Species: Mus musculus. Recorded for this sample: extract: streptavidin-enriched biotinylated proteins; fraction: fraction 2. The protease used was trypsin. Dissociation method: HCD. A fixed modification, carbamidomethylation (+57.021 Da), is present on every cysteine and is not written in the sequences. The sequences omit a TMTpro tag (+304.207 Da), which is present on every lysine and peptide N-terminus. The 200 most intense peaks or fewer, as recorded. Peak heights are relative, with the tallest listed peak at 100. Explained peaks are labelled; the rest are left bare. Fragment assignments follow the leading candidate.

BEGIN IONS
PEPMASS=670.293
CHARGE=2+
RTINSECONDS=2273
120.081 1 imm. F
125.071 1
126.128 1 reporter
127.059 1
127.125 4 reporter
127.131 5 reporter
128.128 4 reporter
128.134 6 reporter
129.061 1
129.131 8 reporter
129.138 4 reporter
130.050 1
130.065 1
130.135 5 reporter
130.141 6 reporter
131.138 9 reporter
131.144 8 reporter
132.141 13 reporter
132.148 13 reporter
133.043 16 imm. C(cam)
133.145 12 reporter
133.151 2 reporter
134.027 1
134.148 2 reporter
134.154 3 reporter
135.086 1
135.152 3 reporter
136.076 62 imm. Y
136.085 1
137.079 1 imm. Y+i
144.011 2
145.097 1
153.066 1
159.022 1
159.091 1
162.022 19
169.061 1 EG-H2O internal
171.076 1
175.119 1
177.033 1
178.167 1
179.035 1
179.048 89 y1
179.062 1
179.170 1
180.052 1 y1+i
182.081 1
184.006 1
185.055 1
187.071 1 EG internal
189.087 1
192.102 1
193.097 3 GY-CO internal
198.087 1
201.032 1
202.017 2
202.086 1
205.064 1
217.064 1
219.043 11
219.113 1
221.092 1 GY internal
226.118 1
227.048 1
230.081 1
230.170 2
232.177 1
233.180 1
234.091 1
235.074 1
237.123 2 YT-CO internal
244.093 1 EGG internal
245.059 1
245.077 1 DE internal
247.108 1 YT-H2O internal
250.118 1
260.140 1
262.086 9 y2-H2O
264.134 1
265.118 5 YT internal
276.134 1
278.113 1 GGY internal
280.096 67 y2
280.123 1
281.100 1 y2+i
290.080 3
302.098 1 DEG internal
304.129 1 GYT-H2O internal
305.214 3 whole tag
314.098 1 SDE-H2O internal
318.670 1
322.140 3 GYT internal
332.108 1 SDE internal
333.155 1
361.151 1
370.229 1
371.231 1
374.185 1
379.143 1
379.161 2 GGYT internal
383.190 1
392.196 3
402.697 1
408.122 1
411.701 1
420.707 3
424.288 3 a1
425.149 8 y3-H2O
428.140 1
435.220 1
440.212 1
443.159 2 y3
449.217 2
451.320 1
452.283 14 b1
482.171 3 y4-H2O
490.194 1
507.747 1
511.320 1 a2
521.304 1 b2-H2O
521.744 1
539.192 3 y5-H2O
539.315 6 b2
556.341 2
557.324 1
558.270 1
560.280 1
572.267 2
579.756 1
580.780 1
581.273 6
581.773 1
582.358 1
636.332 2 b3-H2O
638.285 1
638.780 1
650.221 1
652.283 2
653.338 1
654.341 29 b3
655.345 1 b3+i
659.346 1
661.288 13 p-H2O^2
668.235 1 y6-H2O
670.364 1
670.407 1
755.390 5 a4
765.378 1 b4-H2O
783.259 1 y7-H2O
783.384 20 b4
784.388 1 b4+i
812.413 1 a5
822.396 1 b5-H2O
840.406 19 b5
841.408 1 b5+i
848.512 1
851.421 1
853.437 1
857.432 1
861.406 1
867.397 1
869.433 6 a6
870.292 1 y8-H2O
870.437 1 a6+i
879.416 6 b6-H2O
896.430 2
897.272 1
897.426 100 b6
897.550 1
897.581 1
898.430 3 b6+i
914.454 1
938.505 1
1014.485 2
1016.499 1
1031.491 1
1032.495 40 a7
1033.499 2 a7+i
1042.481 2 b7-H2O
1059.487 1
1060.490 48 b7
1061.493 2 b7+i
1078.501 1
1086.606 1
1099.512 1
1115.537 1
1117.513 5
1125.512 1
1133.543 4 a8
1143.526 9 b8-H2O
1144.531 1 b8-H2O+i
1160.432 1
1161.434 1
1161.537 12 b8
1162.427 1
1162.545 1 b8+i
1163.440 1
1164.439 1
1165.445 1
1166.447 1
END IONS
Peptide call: FSDEGGYTC, probability 0.99
Modified residues: only the fixed ones; Formula: C51[13C]7H83N11[15N]2O21S; Calculated mass: 1338.5723 Da; Share of listed intensity explained: 86%; Backbone bonds with an ion: 8 of 8; Organism: Mus musculus; Termini: one end was not made by the enzyme